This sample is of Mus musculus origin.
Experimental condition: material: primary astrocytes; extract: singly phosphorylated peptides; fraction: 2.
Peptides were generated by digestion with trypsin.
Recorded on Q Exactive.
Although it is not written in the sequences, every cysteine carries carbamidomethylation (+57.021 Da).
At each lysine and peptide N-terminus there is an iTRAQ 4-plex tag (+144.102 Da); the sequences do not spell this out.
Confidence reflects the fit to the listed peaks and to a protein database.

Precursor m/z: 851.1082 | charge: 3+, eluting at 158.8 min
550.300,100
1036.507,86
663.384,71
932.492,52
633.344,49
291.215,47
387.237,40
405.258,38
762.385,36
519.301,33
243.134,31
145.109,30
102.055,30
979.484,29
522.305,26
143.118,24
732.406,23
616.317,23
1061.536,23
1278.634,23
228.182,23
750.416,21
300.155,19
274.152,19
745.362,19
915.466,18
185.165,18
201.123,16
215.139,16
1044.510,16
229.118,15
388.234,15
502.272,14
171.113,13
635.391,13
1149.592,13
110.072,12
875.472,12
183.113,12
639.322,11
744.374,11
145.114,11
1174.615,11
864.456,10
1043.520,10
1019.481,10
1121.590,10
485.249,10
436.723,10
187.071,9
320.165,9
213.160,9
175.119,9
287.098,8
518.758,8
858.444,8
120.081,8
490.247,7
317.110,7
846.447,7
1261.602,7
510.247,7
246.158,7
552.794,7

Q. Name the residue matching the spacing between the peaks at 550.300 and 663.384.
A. Gap of 113.084 observed, consistent with residue mass 113.084 for leucine or isoleucine (L/I).

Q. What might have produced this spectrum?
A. ELYLSNN[Deamidated]GIEVIEGLENNNK [0.99]

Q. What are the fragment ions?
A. {"550.300": "b3", "1036.507": "b8", "663.384": "b4", "932.492": "y7", "633.344": "y4", "291.215": "y1", "387.237": "b2", "405.258": "y2", "762.385": "y5", "519.301": "y3", "243.134": "int(IE)", "145.109": "whole tag", "102.055": "imm(E)", "979.484": "b7", "522.305": "a3", "143.118": "int(GI-CO)", "732.406": "b5-H2O", "616.317": "y4-NH3", "1061.536": "y8", "1278.634": "b10", "750.416": "b5", "300.155": "int(GIE)", "274.152": "b1", "745.362": "y5-NH3", "915.466": "y7-NH3", "185.165": "int(VI-CO)", "201.123": "int(LS)", "215.139": "int(IE-CO)", "1044.510": "y8-NH3", "229.118": "int(EV)", "388.234": "y2-NH3", "502.272": "y3-NH3", "171.113": "int(GI)", "635.391": "a4", "1149.592": "b9", "875.472": "y6", "183.113": "int(LS-H2O)", "744.374": "y5-H2O", "1174.615": "y9", "864.456": "b6", "1043.520": "y8-H2O", "1019.481": "b8-NH3", "1121.590": "a9", "187.071": "int(EG)", "213.160": "int(VI)", "287.098": "int(NN[Deamidated]G)", "858.444": "y6-NH3", "317.110": "int(SNN[Deamidated])", "846.447": "b6-H2O", "1261.602": "b10-NH3", "246.158": "a1"}

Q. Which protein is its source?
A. Protein phosphatase 1 regulatory subunit 7 (Ppp1r7, Q3UM45), residues 257 to 276.

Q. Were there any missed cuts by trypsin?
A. Zero missed sites.